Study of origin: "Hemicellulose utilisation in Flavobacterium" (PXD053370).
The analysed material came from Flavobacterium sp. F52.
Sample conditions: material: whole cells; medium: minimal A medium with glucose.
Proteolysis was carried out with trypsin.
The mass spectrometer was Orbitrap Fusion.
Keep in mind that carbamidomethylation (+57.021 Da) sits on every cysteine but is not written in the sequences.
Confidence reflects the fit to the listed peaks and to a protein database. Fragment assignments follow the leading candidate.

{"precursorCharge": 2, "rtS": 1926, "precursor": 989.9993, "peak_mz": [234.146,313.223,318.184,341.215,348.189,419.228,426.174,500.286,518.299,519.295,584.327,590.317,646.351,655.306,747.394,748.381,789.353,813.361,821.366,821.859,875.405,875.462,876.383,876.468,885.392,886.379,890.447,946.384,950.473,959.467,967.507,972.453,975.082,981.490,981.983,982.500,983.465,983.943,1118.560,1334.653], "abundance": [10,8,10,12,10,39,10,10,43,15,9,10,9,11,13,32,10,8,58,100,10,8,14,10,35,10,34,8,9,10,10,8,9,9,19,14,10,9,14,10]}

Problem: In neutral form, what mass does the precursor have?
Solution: 1977.984 Da. Working: subtract the proton mass 1.00728 from the m/z, then multiply by 2.

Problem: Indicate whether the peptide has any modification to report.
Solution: None to report.

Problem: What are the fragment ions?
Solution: 234.146 y2 | 348.189 b3 | 419.228 b4 | 500.286 b5-H2O | 518.299 b5 | 590.317 y5 | 646.351 b6 | 747.394 b7 | 748.381 y7 | 875.462 b8 | 981.490 precursor-NH3^2 | 1118.560 b10

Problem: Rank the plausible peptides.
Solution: TVFAVQTQNEISAQDISK
ID confidence: probable, 90%
Other candidates: none close

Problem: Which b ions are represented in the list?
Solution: b3, b4, b5, b6, b7, b8 and b10.

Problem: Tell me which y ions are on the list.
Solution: y2, y5 and y7.

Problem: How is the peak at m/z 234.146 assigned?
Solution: The peak at m/z 234.146 is the ion y2, which here means the last 2 residues (SK), charge 1+.

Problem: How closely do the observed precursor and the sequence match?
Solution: Since the calculated m/z is 990.0076, the error works out to -8.4 ppm.